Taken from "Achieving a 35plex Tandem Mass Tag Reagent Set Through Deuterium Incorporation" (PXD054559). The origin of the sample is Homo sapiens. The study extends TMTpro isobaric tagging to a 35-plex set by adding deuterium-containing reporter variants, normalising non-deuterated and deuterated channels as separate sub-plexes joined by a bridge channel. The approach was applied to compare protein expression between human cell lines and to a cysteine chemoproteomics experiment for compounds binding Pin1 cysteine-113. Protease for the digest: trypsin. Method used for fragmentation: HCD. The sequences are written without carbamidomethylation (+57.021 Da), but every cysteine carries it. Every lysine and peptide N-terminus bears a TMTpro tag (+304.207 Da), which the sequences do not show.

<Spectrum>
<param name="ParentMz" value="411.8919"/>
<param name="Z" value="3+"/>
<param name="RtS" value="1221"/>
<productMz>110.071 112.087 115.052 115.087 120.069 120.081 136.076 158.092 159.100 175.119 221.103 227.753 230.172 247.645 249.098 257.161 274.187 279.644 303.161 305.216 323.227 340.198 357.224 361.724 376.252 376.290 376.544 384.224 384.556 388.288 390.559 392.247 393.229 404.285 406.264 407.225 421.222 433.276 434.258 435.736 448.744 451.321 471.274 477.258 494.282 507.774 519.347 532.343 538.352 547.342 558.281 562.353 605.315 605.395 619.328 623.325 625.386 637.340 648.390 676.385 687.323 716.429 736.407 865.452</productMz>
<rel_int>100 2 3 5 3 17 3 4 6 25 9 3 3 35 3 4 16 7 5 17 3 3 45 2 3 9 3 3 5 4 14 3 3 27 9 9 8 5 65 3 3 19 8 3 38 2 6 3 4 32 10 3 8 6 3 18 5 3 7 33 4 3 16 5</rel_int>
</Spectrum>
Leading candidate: ELEHM[+15.9949]VR
Conf.: 99%
Chemical formula: C46[13C]7H89N13[15N]2O16S
Calculated mass: 1232.6508 Da
Share of listed intensity explained: 71%
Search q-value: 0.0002
Protein: D-aminoacyl-tRNA deacylase 1 (DTD1, Q8TEA8)
Residues: 41-47
Precursor neutral mass: 1232.654 Da
Residues the ladder does not order: none
Marked peaks:
110.071	imm(H)
434.258	b1
357.224	y3-CH4SO
494.282	y4-CH4SO
247.645	y4-CH4SO++
676.385	b3
547.342	b2
175.119	y1
623.325	y5-CH4SO
305.216	whole tag
274.187	y2
736.407	y6-CH4SO
390.559	parent-CH4SO+++
558.281	y4
407.225	b4++
406.264	a1
421.222	y3
279.644	y4++
648.390	a3
519.347	a2
158.092	y1-NH3
687.323	y5
257.161	y2-NH3
112.087	imm(R-NH3)